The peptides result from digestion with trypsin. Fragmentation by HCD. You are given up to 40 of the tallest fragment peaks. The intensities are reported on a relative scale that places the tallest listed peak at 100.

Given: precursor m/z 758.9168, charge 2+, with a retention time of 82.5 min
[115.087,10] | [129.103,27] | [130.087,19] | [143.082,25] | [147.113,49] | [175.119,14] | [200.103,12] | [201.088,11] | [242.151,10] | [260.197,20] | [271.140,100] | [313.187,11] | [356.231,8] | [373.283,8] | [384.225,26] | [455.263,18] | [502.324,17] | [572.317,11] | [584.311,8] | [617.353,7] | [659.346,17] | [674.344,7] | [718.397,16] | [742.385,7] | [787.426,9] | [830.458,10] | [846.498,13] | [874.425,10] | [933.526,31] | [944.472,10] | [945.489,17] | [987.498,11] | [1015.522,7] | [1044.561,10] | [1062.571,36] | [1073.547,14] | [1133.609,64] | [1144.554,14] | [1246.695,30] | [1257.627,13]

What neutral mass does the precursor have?
A neutral mass of 1515.819 Da follows from (m/z − 1.00728) × 2.

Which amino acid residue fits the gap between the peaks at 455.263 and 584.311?
The residue mass of glutamate (E) is 129.043, which matches the gap of 129.048.

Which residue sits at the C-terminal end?
The residue is lysine (K).

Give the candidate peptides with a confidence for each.
AAQLAESKTDELIK - very high

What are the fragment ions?
115.09: a2; 129.10: y1-18; 130.09: y1-17; 143.08: b2; 147.11: y1; 200.10: internal AQ; 201.09: internal AE; 242.15: internal QL; 260.20: y2; 271.14: b3; 313.19: internal AQL; 356.23: a4; 373.28: y3; 384.23: b4; 455.26: b5; 502.32: y4; 584.31: b6; 617.35: y5; 718.40: y6; 846.50: y7; 933.53: y8; 1015.52: b10; 1044.56: y9-18; 1062.57: y9; 1133.61: y10; 1144.55: b11; 1246.70: y11; 1257.63: b12